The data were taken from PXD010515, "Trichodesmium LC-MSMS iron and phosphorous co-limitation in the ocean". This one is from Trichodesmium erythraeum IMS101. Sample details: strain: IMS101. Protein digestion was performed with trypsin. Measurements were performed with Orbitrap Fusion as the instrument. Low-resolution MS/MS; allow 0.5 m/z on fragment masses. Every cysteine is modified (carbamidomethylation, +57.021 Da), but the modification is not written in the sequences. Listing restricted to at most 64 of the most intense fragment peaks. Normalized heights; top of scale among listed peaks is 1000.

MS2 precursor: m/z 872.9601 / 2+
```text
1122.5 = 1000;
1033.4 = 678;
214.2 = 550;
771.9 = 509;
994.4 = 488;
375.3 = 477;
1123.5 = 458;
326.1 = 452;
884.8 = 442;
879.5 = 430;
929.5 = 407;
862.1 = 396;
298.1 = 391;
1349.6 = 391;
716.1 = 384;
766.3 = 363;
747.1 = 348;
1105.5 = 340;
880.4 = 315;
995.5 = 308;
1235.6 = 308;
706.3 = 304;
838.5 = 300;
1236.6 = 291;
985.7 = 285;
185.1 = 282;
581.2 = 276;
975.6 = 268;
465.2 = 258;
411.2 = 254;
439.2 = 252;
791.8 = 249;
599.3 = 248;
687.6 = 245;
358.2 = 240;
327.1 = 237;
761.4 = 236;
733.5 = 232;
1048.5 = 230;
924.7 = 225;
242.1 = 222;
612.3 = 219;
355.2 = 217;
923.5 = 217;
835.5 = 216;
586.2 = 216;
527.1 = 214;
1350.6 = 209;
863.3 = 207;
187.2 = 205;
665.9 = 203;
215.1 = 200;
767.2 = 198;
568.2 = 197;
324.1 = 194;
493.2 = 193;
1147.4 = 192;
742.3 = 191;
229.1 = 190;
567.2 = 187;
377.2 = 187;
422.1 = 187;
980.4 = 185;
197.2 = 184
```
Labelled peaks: y3 = 377.2; y6 = 706.3; y8 = 862.1; y10 = 1033.4; b2 = 242.1; b3 = 355.2; b5 = 599.3; y2-NH3 = 229.1; b5-H2O = 581.2; b9-NH3 = 923.5; a2 = 214.2
Best hit: QIIEDLGNGVSLEMVK
P(correct): 90%
PTMs: none | Molecular formula: C75H129N19O26S | Backbone bonds with an ion: 7 of 15 | Protein match: Serine/threonine protein kinase (Tery_4351, Q10WN1) | Species: Trichodesmium erythraeum | Residues the ladder does not order: Q1-I2, E4-D5, G7-N8, G9-V10, S11-E13, M14-K16